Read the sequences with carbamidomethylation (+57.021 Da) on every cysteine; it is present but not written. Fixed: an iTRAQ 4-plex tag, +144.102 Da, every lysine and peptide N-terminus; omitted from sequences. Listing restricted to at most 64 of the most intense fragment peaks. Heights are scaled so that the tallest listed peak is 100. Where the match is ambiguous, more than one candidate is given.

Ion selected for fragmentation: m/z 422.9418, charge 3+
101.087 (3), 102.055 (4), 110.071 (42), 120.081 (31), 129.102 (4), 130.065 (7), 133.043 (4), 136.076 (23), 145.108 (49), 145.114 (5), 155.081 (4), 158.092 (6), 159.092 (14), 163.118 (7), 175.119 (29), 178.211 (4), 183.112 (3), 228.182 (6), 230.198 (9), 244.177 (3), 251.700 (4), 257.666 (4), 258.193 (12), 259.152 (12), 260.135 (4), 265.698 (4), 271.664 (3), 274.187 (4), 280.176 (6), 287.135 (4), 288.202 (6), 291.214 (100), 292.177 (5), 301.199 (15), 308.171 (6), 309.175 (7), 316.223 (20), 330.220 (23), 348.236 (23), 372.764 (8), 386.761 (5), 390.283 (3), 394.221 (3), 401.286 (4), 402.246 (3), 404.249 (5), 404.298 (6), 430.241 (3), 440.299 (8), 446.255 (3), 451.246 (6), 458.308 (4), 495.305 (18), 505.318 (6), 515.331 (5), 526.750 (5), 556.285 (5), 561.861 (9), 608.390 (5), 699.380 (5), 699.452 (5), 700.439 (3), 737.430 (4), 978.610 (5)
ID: LKELFGK
Reliability: near certain, 98%
Lower-ranked matches: -
Elemental formula: C52[13C]9H103N12[15N]3O13
Stretches of unproven order: none
Fragment assignments: y1 = 291.214, y2 = 348.236, y3 = 495.305, y4 = 608.390, y5 = 737.430, y6²⁺ = 505.318, b1 = 258.193, b2²⁺ = 265.698, b3²⁺ = 330.220, b4²⁺ = 386.761, y1-NH3 = 274.187, a1 = 230.198, internal-KEL = 515.331, imm. E = 102.055, imm. F = 120.081, intact tag = 145.108

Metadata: Derived from Mus musculus. Recorded for this sample: material: sperm; itraq mix: Cmtm4 knockout and wild type. Proteolytic enzyme: trypsin. Tandem mass spectra were obtained on Q Exactive.